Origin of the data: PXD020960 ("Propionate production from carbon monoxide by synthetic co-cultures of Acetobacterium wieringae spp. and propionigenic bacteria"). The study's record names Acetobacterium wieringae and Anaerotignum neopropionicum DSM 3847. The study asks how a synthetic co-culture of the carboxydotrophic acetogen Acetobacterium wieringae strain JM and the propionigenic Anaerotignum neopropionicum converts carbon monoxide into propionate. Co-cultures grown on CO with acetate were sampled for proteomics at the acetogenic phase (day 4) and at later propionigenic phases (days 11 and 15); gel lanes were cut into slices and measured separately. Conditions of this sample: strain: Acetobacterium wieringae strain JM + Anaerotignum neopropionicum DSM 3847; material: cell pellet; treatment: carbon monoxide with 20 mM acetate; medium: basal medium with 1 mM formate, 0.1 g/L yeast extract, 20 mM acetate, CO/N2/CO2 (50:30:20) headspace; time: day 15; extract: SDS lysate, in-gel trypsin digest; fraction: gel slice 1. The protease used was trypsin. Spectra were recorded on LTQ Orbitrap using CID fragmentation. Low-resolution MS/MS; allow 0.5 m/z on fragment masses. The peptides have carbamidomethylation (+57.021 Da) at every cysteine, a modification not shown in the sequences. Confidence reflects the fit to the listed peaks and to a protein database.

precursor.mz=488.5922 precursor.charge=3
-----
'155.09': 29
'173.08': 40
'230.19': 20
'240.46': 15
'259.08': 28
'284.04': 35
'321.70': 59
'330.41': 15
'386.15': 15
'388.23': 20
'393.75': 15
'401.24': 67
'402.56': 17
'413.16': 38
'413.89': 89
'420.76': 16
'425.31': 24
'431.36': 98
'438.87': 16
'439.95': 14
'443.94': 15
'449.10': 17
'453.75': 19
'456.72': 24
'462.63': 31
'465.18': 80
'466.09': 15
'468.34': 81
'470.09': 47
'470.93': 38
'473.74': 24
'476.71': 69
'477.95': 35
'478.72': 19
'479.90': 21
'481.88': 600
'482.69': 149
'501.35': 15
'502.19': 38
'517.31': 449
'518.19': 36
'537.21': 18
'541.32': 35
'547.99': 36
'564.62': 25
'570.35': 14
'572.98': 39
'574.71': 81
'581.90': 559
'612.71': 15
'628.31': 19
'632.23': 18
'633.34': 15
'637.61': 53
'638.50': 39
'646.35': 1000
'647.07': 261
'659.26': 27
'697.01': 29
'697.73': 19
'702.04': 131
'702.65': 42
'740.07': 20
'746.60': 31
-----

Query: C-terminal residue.
Arginine, symbol R.

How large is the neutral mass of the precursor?
1462.755 Da, found by subtracting 1.00728 from the m/z and multiplying the difference by 3.

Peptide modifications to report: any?
No, none to report.

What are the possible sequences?
1. ATEEAPARPAPTPR: 99%

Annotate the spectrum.
y5 (541.32) | y9^2 (481.88) | y10^2 (517.31) | y11^2 (581.90) | y12^2 (646.35) | y13^2 (697.01) | y13^3 (465.18) | b2 (173.08) | b5 (502.19) | b8^2 (413.89) | b2-H2O (155.09) | b4-H2O (413.16) | b4 or y12^3 (431.36)

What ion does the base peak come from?
Peak at m/z 646.35, assigned y12^2: the last 12 residues (EEAPARPAPTPR), charge 2+.

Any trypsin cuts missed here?
Zero.